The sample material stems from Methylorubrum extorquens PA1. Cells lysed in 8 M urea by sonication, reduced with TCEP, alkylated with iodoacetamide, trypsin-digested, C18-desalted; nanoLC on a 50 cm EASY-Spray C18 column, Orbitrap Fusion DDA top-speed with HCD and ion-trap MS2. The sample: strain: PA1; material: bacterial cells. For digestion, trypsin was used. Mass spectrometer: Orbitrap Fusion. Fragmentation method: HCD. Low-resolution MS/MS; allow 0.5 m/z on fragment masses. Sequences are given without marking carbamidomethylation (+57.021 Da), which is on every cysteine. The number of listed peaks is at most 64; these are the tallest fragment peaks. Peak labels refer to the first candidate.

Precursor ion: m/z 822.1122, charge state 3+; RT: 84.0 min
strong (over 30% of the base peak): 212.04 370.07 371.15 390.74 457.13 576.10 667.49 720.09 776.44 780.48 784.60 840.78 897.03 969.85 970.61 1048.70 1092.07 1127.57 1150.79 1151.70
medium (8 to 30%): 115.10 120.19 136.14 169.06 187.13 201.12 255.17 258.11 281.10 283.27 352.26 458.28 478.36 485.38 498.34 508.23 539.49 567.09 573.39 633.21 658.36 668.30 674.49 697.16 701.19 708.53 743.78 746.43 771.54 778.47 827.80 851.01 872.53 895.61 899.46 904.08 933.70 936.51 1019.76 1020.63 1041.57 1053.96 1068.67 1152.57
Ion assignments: 457.13 (y4), 667.49 (y6), 780.48 (y7), 390.74 (y7++), 895.61 (y8), 1150.79 (y11), 576.10 (y11++), 633.21 (y12++), 969.85 (y18++), 1019.76 (y19++), 1092.07 (y21++), 1127.57 (y22++), 115.10 (b2), 212.04 (b3), 283.27 (b4), 370.07 (b5), 899.46 (b19++), 508.23 (b7-H2O), 120.19 (Imm-F), 458.28 (y4 13C), 668.30 (y6 13C), 1151.70 (y11 13C)
Call: GGPASGVFLQITADPSADLPIPGRK
Posterior probability: 99%
Alternative assignments: none
Mods: none; Chemical formula: C110H178N30O34; Mass error: +1.1 ppm; Protein match: Transaldolase (tal, A0AAX3WE21); Species: Methylorubrum extorquens